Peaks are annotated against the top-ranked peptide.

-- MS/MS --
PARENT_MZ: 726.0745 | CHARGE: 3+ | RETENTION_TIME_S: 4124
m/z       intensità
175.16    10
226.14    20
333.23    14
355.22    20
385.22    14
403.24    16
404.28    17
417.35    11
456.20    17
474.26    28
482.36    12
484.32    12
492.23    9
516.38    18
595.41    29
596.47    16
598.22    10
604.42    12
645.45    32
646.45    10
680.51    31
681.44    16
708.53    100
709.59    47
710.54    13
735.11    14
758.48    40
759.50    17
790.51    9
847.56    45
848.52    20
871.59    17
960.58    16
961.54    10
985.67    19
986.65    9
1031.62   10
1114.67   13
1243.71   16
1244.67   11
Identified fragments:
175.16 → y1 +R
417.35 → y3 +LE
516.38 → y4 +V
645.45 → y5 +E
758.48 → y6 +L
871.59 → y7 +L
985.67 → y8 +N
1114.67 → y9 +E
1243.71 → y10 +E
735.11 → y12++ +PQ
847.56 → y14++ +II
482.36 → b4
595.41 → b5 +I
708.53 → b6 +I
403.24 → b7++ +P
226.14 → a2
680.51 → a6
646.45 → y5 isotope
709.59 → b6 isotope
759.50 → y6 isotope
986.65 → y8 isotope
1244.67 → y10 isotope
Peptide matches:
  RPVEIIPQEENLLEVLER | 99%
Modifications: none
Chemical formula: C96H162N26O31
Precursor error: +5.4 ppm
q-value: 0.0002
Protein match: Electron transfer protein, putative (Tb10.389.1140, Q388Y9)
Taxon: Trypanosoma brucei
Residues the ladder does not order: R1-E4, L16-E17

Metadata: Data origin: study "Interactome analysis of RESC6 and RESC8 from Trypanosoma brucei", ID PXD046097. Sample organism: Trypanosoma brucei. Recorded for this sample: strain: procyclic form 29-13; material: mitochondrial extract; extract: streptavidin pulldown of biotinylated proteins; genotype: RESC6-TurboID, RESC14 RNAi. Proteins were proteolysed with trypsin. Note that the data were acquired on Orbitrap Fusion Lumos with HCD fragmentation. Low-resolution MS/MS; allow 0.5 m/z on fragment masses.